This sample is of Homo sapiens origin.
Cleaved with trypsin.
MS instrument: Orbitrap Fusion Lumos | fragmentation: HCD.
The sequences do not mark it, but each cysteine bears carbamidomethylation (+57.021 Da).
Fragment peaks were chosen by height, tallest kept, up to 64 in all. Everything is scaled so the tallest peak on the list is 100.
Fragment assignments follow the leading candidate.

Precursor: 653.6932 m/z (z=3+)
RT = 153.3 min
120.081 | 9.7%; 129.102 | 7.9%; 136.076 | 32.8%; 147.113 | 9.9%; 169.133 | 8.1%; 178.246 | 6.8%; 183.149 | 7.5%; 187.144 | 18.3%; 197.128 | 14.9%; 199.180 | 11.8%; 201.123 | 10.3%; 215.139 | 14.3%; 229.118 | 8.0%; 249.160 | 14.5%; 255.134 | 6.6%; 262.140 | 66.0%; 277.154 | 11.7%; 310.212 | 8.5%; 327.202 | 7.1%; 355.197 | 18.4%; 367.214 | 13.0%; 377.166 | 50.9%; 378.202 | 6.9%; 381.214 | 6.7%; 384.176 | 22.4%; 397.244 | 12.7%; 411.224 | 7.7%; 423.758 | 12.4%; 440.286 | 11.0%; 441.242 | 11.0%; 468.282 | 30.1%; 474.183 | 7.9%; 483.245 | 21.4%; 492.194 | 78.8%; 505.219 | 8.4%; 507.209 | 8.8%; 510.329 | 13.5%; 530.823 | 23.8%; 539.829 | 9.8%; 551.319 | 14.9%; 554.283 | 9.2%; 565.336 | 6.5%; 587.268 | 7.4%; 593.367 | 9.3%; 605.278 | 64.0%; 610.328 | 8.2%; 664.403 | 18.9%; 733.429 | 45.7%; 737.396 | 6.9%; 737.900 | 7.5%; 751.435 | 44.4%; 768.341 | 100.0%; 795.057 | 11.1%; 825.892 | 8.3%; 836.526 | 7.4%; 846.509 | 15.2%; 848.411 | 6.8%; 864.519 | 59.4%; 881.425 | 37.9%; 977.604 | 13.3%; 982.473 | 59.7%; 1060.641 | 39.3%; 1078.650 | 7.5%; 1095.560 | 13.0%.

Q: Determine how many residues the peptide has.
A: 18 amino acid residues.

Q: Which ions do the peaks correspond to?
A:
* 768.341 = y6
* 492.194 = y4
* 262.140 = y2
* 605.278 = y5
* 982.473 = y8
* 864.519 = b9
* 377.166 = y3
* 733.429 = b8-H2O
* 751.435 = b8
* 1060.641 = b11-H2O
* 881.425 = y7
* 136.076 = immonium Y
* 468.282 = b5
* 664.403 = b7
* 355.197 = b4
* 187.144 = int(LT-CO)
* 846.509 = b9-H2O
* 551.319 = int(PSGLPV)
* 197.128 = int(PV)
* 249.160 = int(LY-CO)
* 215.139 = int(LT)
* 510.329 = int(PVSLL)
* 977.604 = b10
* 1095.560 = y9
* 397.244 = int(LPVS)
* 277.154 = int(LY)
* 440.286 = a5
* 201.123 = int(SL)
* 147.113 = y1
* 507.209 = int(YLDN(+0.98))
* 310.212 = int(LPV)
* 169.133 = int(PV-CO)
* 229.118 = int(LD)
* 474.183 = y4-H2O
* 129.102 = y1-H2O
* 183.149 = a2
* 1078.650 = b11
* 737.900 = y13-H2O++ isotope
* 836.526 = a9
* 587.268 = y5-H2O
* 327.202 = a4
* 737.396 = y13-H2O++
* 378.202 = int(TLY)
* 565.336 = b6

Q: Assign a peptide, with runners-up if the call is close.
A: LPSGLPVSLLTLYLDN(+0.98)N(+0.98)K, probability 98%

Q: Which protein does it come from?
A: Lumican (LUM, P51884), residues 199 to 216.